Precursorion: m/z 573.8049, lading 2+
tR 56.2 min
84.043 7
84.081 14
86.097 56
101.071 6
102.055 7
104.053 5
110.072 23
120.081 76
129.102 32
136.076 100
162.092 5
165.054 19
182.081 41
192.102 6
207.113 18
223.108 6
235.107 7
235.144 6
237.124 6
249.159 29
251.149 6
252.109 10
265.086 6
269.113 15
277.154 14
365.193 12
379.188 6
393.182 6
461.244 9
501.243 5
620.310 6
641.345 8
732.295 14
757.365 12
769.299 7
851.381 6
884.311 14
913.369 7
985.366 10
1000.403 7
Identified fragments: 84.081 [immonium K-NH3]; 86.097 [immonium L/I]; 104.053 [immonium M]; 110.072 [immonium H]; 136.076 [immonium Y]; 249.159 [a2]; 251.149 [internal IH]; 252.109 [internal HN]; 265.086 [y2]; 277.154 [b2]; 365.193 [internal IHN]; 379.188 [y6^2]; 393.182 [y3]; 620.310 [y5]; 641.345 [b5]; 757.365 [y6]
Top hit: IYIHNIKDM
Confidence in the match: 99%
Modified residues: none; Calculated monoisotopic mass: 1145.5903 Da; Cleavages seen: 6 of 8; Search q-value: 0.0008; Protein: WD repeat domain phosphoinositide-interacting protein 1 (WIPI1, Q5MNZ9); Location: 121-129; Protein's organism: Homo sapiens; Order taken from the database: I1-Y2, D8-M9

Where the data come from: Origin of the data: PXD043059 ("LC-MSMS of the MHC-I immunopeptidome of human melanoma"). The sample analysed here came from Homo sapiens. Recorded for this sample: extract: MHC class I immunoprecipitated peptides. Digestion enzyme: none used. The instrument in this experiment was orbitrap.